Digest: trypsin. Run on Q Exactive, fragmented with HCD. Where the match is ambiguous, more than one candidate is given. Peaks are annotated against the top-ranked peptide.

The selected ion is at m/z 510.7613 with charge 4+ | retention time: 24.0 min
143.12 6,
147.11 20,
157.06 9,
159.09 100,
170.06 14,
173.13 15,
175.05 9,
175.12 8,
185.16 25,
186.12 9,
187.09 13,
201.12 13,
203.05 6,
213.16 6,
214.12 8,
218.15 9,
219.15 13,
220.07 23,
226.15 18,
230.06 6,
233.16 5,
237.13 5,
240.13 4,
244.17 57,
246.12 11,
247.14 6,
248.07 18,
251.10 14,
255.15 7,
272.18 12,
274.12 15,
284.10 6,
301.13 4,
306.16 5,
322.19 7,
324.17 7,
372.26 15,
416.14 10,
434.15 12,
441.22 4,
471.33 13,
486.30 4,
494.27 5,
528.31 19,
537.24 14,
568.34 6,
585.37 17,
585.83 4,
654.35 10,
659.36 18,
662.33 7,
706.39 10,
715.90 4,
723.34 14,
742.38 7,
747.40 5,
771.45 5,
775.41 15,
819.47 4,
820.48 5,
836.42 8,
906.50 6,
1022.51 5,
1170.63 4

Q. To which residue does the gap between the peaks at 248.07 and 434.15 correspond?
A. The separation is 186.08, consistent with tryptophan (W) at residue mass 186.08.

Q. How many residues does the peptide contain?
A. Peptide length = 17 residues.

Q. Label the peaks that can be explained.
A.
ion	m/z
y1	147.11
immonium W	159.09
int(IS-CO)	173.13
int(NV-CO)	186.12
int(IS)	201.12
int(NV)	214.12
a2	220.07
y2-H2O	226.15
b2-H2O	230.06
int(VH)	237.13
y2	244.17
int(SW-CO)	246.12
b2	248.07
int(SW)	274.12
int(WN)	301.13
int(SVH-H2O)	306.16
int(SVH)	324.17
y3	372.26
b3-H2O	416.14
b3	434.15
y4	471.33
y5-NH3	568.34
y5	585.37
y11++	654.35
y13++	747.40
y6	771.45
y10	1170.63

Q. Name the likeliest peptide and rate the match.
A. C(cam)SWISVHGLNDWNVKPK
Estimated probability: 99%

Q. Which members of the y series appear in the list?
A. y1, y2, y3, y4, y5, y6, y10, y11 and y13.

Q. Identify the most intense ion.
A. m/z 159.09 is immonium W: the immonium ion of tryptophan.

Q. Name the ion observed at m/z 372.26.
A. The signal at m/z 372.26 corresponds to y3, namely the last 3 residues (KPK), charge 1+.